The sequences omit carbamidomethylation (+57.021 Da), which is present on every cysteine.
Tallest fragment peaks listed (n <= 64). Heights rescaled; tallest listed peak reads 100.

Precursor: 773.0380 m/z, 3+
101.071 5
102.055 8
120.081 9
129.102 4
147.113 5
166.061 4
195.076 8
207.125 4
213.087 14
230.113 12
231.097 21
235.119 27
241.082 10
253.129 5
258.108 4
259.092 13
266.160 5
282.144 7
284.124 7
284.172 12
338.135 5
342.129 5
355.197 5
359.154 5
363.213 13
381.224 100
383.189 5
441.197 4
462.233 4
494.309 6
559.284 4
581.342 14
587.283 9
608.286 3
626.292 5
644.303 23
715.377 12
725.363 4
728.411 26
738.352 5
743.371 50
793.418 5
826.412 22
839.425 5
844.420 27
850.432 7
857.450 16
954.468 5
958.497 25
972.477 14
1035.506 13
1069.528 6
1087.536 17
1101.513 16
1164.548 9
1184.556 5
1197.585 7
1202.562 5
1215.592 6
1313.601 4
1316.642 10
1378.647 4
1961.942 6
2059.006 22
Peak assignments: 101.071: Q immonium, 102.055: a1, 120.081: F immonium, 129.102: y1-H2O, 147.113: y1, 207.125: int PH-CO, 230.113: int TQ, 231.097: a2, 235.119: int PH, 241.082: b2-H2O, 258.108: int QE, 259.092: b2, 266.160: y2-H2O, 282.144: int PPS, 284.172: y2, 338.135: b3-H2O, 359.154: int TQE, 363.213: y3-H2O, 381.224: y3, 383.189: int PPST, 494.309: y4, 581.342: y5, 587.283: int PPSTGF, 728.411: y6, 839.425: y7-H2O, 857.450: y7, 958.497: y8, 972.477: y18-H2O²⁺, 1069.528: y9-H2O, 1087.536: y9, 1197.585: y10-H2O, 1215.592: y10, 1316.642: y11, 1961.942: y18, 2059.006: y19
Leading candidate: EEPPSTGFGVTQETEFSIPHK
Reliability: 99%
Not ruled out: n/a
Chemical formula: C103H153N25O36; Calculated monoisotopic mass: 2316.0910 Da; Intensity explained: 62%; Bonds covered: 13 of 20; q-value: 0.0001; Precursor neutral mass: 2316.092 Da

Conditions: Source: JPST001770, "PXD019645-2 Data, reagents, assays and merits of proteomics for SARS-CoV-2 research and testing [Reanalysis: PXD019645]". Protease: trypsin. Tandem mass spectra were obtained on Orbitrap Fusion Lumos.